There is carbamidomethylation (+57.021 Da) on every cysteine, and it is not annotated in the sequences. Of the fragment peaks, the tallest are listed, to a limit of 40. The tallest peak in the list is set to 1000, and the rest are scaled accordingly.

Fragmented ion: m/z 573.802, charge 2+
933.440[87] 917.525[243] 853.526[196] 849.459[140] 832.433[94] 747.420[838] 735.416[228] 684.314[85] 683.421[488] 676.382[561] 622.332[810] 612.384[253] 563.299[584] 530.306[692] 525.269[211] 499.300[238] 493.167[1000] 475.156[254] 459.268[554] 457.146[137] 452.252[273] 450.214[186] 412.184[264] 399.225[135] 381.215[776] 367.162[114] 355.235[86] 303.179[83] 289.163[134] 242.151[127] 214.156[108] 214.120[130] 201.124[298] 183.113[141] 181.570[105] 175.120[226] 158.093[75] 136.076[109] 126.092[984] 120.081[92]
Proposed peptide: (-17.03)-QSVNLYK(+42.01)NR (confident, 99%)
Explained intensity: 32%
Bond coverage: 6 of 8
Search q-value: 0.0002
Source protein: 60S ribosomal export protein NMD3 (NMD3, P38861)
Annotated peaks: 175.120: y1 +R, 289.163: y2 +N, 459.268: y3 +K(+42.01), 622.332: y4 +Y, 735.416: y5 +L, 849.459: y6 +N, 412.184: b4, 525.269: b5 +L, 158.093: y1-NH3, 832.433: y6-NH3, 126.092: imm(K(ac)-NH3), 136.076: imm(Y)

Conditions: Material from Saccharomyces cerevisiae was analysed. Sample details: material: cells; medium: medium lacking leucine and uracil. Digestion protease: trypsin. These are HCD spectra acquired on Orbitrap Eclipse.